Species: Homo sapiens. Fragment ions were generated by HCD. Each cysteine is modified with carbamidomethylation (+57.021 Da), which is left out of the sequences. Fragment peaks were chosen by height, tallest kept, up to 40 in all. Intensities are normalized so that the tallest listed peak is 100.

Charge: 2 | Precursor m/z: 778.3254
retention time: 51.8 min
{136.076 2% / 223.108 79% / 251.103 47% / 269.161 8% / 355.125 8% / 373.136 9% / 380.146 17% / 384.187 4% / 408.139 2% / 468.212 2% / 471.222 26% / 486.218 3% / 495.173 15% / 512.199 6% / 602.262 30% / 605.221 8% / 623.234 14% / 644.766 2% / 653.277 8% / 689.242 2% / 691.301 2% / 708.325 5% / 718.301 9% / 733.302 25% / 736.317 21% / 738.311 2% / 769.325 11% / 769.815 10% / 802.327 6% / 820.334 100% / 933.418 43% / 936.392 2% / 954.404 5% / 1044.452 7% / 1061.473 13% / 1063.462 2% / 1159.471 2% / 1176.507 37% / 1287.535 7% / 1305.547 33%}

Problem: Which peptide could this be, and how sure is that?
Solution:
#1 SYEDQLSMMSDHL - 99%

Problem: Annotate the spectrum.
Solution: 269.161 [y2], 384.187 [y3], 471.222 [y4], 602.262 [y5], 733.302 [y6], 820.334 [y7], 933.418 [y8], 1061.473 [y9], 1176.507 [y10], 1305.547 [y11], 653.277 [y11++], 251.103 [b2], 380.146 [b3], 495.173 [b4], 623.234 [b5], 736.317 [b6], 802.327 [y7-H2O], 1044.452 [y9-NH3], 1159.471 [y10-NH3], 1287.535 [y11-H2O], 644.766 [y11-NH3++], 605.221 [b5-H2O], 718.301 [b6-H2O], 223.108 [a2], 708.325 [a6], 769.325 [prec-H2O++], 769.815 [prec-NH3++], 355.125 [internal EDQ-H2O], 373.136 [internal EDQ], 408.139 [internal YED], 486.218 [internal EDQL], 136.076 [Imm-Y]

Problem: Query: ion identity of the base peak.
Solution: The ion y7 gives the peak at m/z 820.334; it corresponds to the last 7 residues (SMMSDHL), charge 1+.